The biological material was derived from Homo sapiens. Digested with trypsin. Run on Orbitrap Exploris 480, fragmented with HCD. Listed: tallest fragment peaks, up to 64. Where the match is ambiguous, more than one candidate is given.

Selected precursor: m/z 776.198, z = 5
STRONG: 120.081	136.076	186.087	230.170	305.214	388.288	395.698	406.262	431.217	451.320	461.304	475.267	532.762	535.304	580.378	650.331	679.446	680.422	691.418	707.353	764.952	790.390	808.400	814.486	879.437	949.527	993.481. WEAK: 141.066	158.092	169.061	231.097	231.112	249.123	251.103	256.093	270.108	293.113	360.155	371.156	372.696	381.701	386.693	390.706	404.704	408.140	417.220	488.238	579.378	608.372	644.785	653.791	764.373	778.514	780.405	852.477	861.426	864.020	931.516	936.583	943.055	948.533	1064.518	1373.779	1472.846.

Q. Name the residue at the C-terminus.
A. The residue is lysine (K).

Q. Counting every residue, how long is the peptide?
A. The peptide has 28 residues.

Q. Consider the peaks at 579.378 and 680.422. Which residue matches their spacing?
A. A residue mass of 101.048, that of threonine (T), matches the observed gap of 101.044.

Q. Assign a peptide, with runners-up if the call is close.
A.
1. (tmtpro)-TEDGTANAGSDYEFTEGTVVFK(tmtpro)PGDTQK(tmtpro) (0.99)

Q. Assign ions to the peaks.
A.
949.53 → y6
808.40 → b5
790.39 → b5-H2O
879.44 → b6
814.49 → y9++
707.35 → b4
764.95 → y8++
120.08 → F immonium
305.21 → tag ion
650.33 → b3
136.08 → Y immonium
691.42 → y7++
580.38 → internal FK(tmtpro)
679.45 → internal VFK(tmtpro)
451.32 → y1
535.30 → b2
186.09 → internal AN
680.42 → y3
475.27 → y6++
993.48 → b7
406.26 → b1
293.11 → internal YE
579.38 → y2
861.43 → b6-H2O
270.11 → internal PGD
1064.52 → b8
158.09 → internal AN-CO
780.41 → a5
852.48 → y5
864.02 → y10++
371.16 → internal PGDT
231.10 → internal TE
943.06 → y12++
231.11 → internal FT-H2O
778.51 → internal VVFK(tmtpro)
249.12 → internal FT
931.52 → y6-H2O
408.14 → internal DYE